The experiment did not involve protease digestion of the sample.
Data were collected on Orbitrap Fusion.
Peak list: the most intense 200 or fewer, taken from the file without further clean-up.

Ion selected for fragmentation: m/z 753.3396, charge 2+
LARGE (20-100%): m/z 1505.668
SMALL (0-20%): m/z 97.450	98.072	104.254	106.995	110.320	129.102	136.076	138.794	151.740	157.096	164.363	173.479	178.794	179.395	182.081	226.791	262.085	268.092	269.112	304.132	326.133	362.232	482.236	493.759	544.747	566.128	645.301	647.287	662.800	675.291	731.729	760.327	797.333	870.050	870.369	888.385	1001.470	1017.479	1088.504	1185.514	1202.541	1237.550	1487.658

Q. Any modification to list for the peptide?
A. Yes, the peptide bears oxidation on M3.

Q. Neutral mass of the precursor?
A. Taking the proton mass 1.00728 off the m/z and then multiplying by 2 gives 1504.665 Da.

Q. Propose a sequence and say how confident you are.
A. GVM[Oxidation]NSLQDRYGSY
Chance of being right: 99%

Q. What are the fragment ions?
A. 182.08: y1; 269.11: y2; 326.13: y3; 645.30: y5; 760.33: y6; 888.39: y7; 1001.47: y8; 1088.50: y9; 544.75: y9^2+; 1202.54: y10; 675.29: y11^2+; 157.10: b2; 304.13: b3; 1017.48: b9; 1237.55: b11; 662.80: b12^2+; 870.37: y7-18; 1185.51: y10-17; 129.10: a2; 1505.67: parent; 136.08: Imm-Y

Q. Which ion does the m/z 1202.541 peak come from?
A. Identity of m/z 1202.541: y10 - the last 10 residues (NSLQDRYGSY), charge 1+.

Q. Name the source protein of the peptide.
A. ADP-ribosylation factor GTPase-activating protein 2 (ARFGAP2, Q8N6H7), residues 509 to 521.